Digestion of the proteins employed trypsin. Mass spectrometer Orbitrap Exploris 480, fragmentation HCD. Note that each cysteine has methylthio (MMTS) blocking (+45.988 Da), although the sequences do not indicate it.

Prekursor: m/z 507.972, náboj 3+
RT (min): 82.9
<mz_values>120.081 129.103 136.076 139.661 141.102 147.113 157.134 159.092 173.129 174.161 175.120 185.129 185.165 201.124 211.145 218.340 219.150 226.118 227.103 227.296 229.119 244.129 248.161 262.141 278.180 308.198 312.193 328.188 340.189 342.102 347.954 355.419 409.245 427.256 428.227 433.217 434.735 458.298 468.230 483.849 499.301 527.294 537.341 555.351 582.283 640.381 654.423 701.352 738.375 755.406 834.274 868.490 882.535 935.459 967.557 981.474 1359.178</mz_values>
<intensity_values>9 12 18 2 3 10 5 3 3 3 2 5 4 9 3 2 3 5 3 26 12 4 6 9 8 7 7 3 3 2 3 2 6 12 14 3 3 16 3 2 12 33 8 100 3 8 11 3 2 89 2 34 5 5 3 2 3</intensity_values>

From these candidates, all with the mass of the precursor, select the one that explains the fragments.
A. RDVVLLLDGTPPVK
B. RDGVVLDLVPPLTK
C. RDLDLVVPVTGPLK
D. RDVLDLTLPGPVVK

Pick B, RDGVVLDLVPPLTK. Count of matched b and y ions: 1 for A, 13 for B, 1 for C and 2 for D.

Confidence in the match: 99%
Fragment assignments: y1 (147.113), y2 (248.161), y4 (458.298), y5 (555.351), y5²⁺ (278.180), y6 (654.423), y8 (882.535), b4 (428.227), b5 (527.294), b6 (640.381), b7 (755.406), b8 (868.490), b9 (967.557), y1-H2O (129.103), y5-H2O (537.341), b7-NH3 (738.375), a5 (499.301), LD-CO internal (201.124), PL internal (211.145), LD internal (229.119), PPL internal (308.198), PLT internal (312.193), VLD internal (328.188), PPLT internal (409.245), VVLD internal (427.256)